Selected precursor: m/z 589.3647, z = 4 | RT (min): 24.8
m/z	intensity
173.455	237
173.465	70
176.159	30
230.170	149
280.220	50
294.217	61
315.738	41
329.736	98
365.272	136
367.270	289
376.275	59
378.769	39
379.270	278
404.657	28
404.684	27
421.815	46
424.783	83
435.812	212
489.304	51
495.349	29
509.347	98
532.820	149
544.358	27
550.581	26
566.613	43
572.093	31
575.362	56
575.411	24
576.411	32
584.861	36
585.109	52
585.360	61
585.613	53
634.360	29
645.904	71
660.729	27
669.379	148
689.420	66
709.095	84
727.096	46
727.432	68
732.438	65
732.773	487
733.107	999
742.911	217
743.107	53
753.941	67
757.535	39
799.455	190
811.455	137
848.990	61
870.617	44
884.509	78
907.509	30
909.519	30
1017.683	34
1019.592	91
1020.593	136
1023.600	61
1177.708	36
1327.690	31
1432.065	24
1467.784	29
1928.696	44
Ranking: {"[+229.1629]-K[+229.1629]AVLFC[+57.0215]LSEDK[+229.1629]K[+229.1629]": "very high"}
Molecular formula: C96[13C]16H188N20[15N]4O27S | Calculated monoisotopic mass: 2353.4215 Da | Error: +3.5 ppm | Matched intensity: 47% | Source protein: Cofilin-1 (CFL1, P23528) | Location: 34-45 | Taxon: Homo sapiens | Observed mass: 2353.430 Da | Order not shown by the fragments: none
Fragment annotation: {"230.17": "tag ion", "294.22": "b1^2", "329.74": "b2^2", "367.27": "y2^2", "376.28": "y1", "379.27": "b3^2", "424.78": "y3^2", "435.81": "b4^2", "489.30": "y4^2", "509.35": "b5^2", "532.82": "y5^2", "584.86": "prec-H2O^4", "585.11": "prec-NH3^4", "585.36": "prec-NH3^4 isotope", "585.61": "prec-NH3^4 2nd isotope", "645.90": "b7^2", "669.38": "y7^2", "689.42": "b8^2", "742.91": "y8^2", "753.94": "b9^2", "757.54": "b3", "799.46": "y9^2", "811.46": "b10^2", "848.99": "y10^2", "870.62": "b4", "884.51": "y11^2", "1017.68": "b5", "1177.71": "b6", "1467.78": "y8-NH3"}

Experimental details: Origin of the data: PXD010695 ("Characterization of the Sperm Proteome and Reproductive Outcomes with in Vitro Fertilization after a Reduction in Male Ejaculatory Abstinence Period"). The sample was sourced from Homo sapiens. Experimental condition: material: sperm from semen; clinical group: normal. Proteolysis was carried out with trypsin. The peptide ions were fragmented by HCD; the mass spectrometer was Orbitrap Fusion.